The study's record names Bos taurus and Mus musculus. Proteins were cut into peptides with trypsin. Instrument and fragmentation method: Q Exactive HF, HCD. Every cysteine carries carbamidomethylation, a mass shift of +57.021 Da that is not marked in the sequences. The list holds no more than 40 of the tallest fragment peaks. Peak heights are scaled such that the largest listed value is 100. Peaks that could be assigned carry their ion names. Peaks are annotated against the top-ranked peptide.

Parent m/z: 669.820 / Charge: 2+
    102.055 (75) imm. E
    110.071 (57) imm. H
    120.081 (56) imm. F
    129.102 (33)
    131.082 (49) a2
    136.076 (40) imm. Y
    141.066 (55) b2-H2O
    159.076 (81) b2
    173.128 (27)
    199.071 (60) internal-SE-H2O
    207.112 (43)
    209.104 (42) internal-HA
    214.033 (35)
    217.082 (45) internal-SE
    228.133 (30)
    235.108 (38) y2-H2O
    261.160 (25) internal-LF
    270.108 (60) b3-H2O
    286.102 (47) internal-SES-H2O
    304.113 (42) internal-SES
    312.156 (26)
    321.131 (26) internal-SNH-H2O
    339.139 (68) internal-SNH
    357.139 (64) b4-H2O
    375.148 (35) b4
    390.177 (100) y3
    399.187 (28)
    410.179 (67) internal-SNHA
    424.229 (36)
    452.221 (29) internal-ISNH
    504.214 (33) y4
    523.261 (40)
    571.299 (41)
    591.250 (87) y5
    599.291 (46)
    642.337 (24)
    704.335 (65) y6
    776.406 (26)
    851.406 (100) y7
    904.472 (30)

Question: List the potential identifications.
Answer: ASESLFISNHAY
Match probability: 99%
Runners-up: none found

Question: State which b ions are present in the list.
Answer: b2 and b4.

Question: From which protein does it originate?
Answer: Fructose-bisphosphate aldolase A (Aldoa, P05064, Mus musculus), residues 353 to 364; number of other genes with the same peptide: 3.